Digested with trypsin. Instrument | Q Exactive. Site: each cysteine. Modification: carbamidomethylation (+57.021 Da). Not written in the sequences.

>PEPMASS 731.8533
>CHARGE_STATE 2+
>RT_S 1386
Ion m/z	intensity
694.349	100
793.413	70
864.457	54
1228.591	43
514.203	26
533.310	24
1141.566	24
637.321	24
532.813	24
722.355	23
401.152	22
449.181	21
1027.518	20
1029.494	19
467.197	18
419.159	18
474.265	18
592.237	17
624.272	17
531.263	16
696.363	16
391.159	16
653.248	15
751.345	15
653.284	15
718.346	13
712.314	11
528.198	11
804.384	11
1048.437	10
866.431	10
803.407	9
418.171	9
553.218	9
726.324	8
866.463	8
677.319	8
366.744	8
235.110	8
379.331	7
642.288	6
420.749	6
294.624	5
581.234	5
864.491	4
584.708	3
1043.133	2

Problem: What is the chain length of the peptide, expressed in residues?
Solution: Number of residues: 13.

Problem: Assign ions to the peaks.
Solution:
* 694.349 = y6
* 793.413 = y7
* 864.457 = y8
* 1228.591 = y11
* 1141.566 = y10
* 637.321 = y5
* 1027.518 = y9
* 419.159 = b4-NH3
* 474.265 = y4
* 653.248 = b6-NH3
* 751.345 = b7-H2O
* 418.171 = b4-H2O
* 677.319 = y6-NH3
* 235.110 = b2
* 581.234 = b5-H2O

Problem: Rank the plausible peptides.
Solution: AYSNYAVGYNNVK
Match confidence: confident, 99%

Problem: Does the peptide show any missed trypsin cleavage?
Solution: None.

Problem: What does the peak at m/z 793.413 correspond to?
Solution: m/z 793.413, ion y7, the last 7 residues (VGYNNVK), charge 1+.

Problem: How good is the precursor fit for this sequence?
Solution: Calculated m/z: 731.8517; error: +2.2 ppm.